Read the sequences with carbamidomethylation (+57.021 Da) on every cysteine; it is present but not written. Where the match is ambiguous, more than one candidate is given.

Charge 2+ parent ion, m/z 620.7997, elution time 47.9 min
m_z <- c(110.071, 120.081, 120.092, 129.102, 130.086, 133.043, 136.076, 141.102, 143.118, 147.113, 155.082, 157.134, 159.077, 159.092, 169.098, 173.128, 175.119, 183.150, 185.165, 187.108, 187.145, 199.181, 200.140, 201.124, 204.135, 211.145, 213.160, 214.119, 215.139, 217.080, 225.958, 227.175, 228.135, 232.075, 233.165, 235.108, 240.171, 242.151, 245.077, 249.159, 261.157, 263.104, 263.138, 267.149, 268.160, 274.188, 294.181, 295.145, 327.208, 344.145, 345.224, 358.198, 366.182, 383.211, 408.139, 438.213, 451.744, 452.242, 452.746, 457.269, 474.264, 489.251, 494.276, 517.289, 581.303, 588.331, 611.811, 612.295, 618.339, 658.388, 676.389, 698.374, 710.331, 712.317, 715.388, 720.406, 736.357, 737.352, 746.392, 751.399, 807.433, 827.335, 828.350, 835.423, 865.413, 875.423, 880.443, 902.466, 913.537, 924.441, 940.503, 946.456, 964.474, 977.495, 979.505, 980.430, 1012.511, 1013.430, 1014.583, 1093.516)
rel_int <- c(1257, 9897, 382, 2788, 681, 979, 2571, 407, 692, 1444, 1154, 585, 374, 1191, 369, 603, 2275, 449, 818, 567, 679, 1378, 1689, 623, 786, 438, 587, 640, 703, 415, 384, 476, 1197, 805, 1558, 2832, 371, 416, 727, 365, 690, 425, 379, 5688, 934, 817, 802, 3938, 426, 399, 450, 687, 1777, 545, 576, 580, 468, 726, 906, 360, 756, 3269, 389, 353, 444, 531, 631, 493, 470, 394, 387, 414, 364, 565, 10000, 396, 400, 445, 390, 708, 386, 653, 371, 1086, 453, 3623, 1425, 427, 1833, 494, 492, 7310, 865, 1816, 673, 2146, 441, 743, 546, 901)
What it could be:
- FFACPTGWVR: 0.99
Chemical formula: C59H81N15O13S | Theoretical neutral mass: 1239.5859 Da | Precursor error: -0.8 ppm | Share of listed intensity explained: 44% | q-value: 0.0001 | Observed mass: 1239.585 Da | Order taken from the database: G7-W8
Ion assignments: y6 at 715.388, imm. F at 120.081, y8 at 946.456, a2 at 267.149, b2 at 295.145, y7 at 875.423, y1 at 175.119, b3 at 366.182, imm. W at 159.092, imm. C(cam) at 133.043, y9 at 1093.516, y2 at 274.188, AC internal at 232.075, y6 2+ at 358.198, y7 2+ at 438.213, y5 at 618.339, TG internal at 159.077, y4 at 517.289

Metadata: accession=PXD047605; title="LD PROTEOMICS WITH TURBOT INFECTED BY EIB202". This one is from Scophthalmus maximus. Recorded for this sample: material: liver lipid droplets; time: 48 hours post-injection; treatment: PBS injection (control). Proteolysis was carried out with trypsin. Instrument: Q Exactive HF (fragmentation by HCD).